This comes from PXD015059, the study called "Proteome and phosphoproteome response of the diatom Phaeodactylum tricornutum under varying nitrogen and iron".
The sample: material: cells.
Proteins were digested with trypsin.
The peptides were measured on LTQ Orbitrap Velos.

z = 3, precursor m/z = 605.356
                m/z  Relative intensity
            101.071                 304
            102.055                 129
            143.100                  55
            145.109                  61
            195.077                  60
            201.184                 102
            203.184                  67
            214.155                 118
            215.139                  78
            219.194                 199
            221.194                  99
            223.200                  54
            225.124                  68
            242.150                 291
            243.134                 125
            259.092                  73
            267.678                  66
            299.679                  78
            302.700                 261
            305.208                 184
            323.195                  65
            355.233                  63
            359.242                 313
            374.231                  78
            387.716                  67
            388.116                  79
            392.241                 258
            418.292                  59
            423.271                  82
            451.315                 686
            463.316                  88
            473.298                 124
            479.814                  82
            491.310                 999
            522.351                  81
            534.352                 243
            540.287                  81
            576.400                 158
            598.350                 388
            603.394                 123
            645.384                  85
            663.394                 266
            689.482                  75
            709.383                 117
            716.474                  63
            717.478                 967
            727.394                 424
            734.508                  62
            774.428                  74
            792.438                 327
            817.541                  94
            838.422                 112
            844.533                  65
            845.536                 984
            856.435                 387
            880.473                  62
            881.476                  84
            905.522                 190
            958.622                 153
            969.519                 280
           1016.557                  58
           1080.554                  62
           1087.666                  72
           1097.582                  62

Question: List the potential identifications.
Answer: [iTRAQ8plex]-SVLIQLEEM[Oxidation]K[iTRAQ8plex] 99%

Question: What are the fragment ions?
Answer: Q immonium 101.071, E immonium 102.055, int(IQ-CO) 214.155, int(LE-CO) 215.139, int(LE-H2O) 225.124, int(IQ) 242.150, int(LE) 243.134, int(EE) 259.092, y2-CH4SO++ 267.678, y2++ 299.679, int(LIQ) 355.233, b1 392.241, y1 451.315, a2 463.316, b2-H2O 473.298, b2 491.310, y2-CH4SO 534.352, y6-H2O++ 540.287, a3 576.400, y2 598.350, y3-CH4SO 663.394, a4 689.482, y3-H2O 709.383, b4 717.478, y3 727.394, y4-CH4SO 792.438, a5 817.541, y4-H2O 838.422, b5 845.536, y4 856.435, y5-CH4SO 905.522, b6 958.622, y5 969.519, y6-NH3 1080.554, b7 1087.666, y6 1097.582

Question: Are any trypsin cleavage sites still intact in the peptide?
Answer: Count: 0.

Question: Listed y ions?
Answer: y1, y2, y3, y4, y5 and y6.

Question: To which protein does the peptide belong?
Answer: 40S ribosomal protein S19 (PTTT1_LOCUS40327, A0A8J9X714), residues 106 to 115.